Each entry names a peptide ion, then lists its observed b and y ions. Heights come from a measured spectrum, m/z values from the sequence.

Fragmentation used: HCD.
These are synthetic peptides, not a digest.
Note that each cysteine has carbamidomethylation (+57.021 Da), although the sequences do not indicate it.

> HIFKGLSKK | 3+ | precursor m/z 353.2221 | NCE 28
147.11 (48)(y1) 251.15 (100)(b2) 266.68 (26)(y5^2+) 292.17 (21)(b5^2+) 362.24 (53)(y3)
398.22 (40)(b3) 404.26 (24)(y7^2+) 456.28 (15)(b8^2+) 460.80 (13)(y8^2+) 532.35 (86)(y5)

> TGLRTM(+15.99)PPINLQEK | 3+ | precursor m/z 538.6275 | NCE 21
147.11 (3)(y1) 159.08 (10)(b2) 214.63 (1)(b4^2+) 272.16 (1)(b3) 276.16 (3)(y2)
316.17 (2)(y5^2+) 338.68 (45)(b6^2+) 387.20 (20)(b7^2+) 404.21 (3)(y3) 421.24 (2)(y7^2+)
428.26 (3)(b4) 435.73 (10)(b8^2+) 469.77 (100)(y8^2+) 492.27 (17)(b9^2+) 517.30 (29)(y4)
529.31 (5)(b5) 543.29 (1)(y9^2+) 549.29 (5)(b10^2+) 593.81 (1)(y10^2+) 605.83 (5)(b11^2+)
631.34 (35)(y5) 669.86 (2)(b12^2+) 671.86 (7)(y11^2+) 676.34 (64)(b6) 728.40 (21)(y12^2+)
734.38 (3)(b13^2+) 744.43 (9)(y6) 756.91 (17)(y13^2+) 773.40 (1)(b7) 841.48 (23)(y7)
938.53 (32)(y8) 983.53 (1)(b9)

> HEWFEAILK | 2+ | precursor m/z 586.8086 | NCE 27
147.11 (38)(y1) 260.20 (46)(y2) 267.11 (100)(b2) 365.15 (3)(b5^2+) 373.28 (8)(y3)
400.67 (8)(b6^2+) 444.32 (14)(y4) 453.19 (14)(b3) 457.21 (3)(b7^2+) 513.76 (1)(b8^2+)
518.28 (1)(y8^2+) 573.36 (8)(y5) 600.26 (7)(b4) 720.43 (21)(y6) 729.30 (15)(b5)
800.34 (54)(b6) 906.51 (94)(y7) 913.42 (58)(b7) 1026.50 (18)(b8) 1035.55 (54)(y8)